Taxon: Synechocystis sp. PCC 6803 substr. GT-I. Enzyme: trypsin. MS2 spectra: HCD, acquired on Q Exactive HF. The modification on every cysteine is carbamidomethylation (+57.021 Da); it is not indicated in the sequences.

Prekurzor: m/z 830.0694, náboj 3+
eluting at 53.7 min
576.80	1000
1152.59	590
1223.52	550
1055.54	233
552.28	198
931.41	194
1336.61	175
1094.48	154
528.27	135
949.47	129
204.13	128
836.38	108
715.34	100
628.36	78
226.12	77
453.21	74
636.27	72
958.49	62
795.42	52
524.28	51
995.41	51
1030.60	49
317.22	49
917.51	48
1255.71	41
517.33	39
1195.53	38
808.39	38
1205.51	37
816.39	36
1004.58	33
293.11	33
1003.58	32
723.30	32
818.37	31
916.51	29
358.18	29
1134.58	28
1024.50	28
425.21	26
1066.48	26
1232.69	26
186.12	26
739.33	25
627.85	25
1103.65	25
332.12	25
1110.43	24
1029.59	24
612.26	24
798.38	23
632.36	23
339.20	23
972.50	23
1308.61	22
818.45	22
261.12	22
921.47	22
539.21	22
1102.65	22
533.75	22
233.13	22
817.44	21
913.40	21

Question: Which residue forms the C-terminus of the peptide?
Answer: K, that is, lysine.

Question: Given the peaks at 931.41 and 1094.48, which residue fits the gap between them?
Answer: The gap comes to 163.07. The residue that fits is tyrosine (Y), residue mass 163.06.

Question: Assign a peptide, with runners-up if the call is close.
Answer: IDSHVYTDYEIPPYYDSLIGK
Confidence: 99%

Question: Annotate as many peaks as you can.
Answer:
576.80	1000 y10++
1152.59	590 y10
1223.52	550 b10
1055.54	233 y9
552.28	198 b5
931.41	194 b8
1336.61	175 b11
1094.48	154 b9
528.27	135 y9++
949.47	129 unassigned
204.13	128 y2
836.38	108 unassigned
715.34	100 b6
628.36	78 unassigned
226.12	77 unassigned
453.21	74 b4
636.27	72 int PPYYD
958.49	62 y8
795.42	52 y7
524.28	51 a5
995.41	51 unassigned
1030.60	49 unassigned
317.22	49 y3
917.51	48 unassigned
1255.71	41 unassigned
517.33	39 y5
1195.53	38 a10
808.39	38 unassigned
1205.51	37 b10-H2O
816.39	36 b7
1004.58	33 unassigned
293.11	33 int YE
1003.58	32 unassigned
723.30	32 int PPYYDS
818.37	31 unassigned
916.51	29 unassigned
358.18	29 b6++
1134.58	28 y10-H2O
1024.50	28 unassigned
425.21	26 a4
1066.48	26 a9
1232.69	26 unassigned
186.12	26 y2-H2O
739.33	25 int PYYDSL
627.85	25 unassigned
1103.65	25 unassigned
332.12	25 unassigned
1110.43	24 unassigned
1029.59	24 unassigned
612.26	24 b10++
798.38	23 b7-H2O
632.36	23 y6
339.20	23 unassigned
972.50	23 unassigned
1308.61	22 a11
818.45	22 unassigned
261.12	22 int PY
921.47	22 unassigned
539.21	22 int PYYD
1102.65	22 unassigned
533.75	22 unassigned
233.13	22 int PY-CO
817.44	21 unassigned
913.40	21 b8-H2O

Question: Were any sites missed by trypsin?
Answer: Zero.

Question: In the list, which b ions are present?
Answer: b4, b5, b6, b7, b8, b9, b10 and b11.

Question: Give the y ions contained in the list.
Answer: y2, y3, y5, y6, y7, y8, y9 and y10.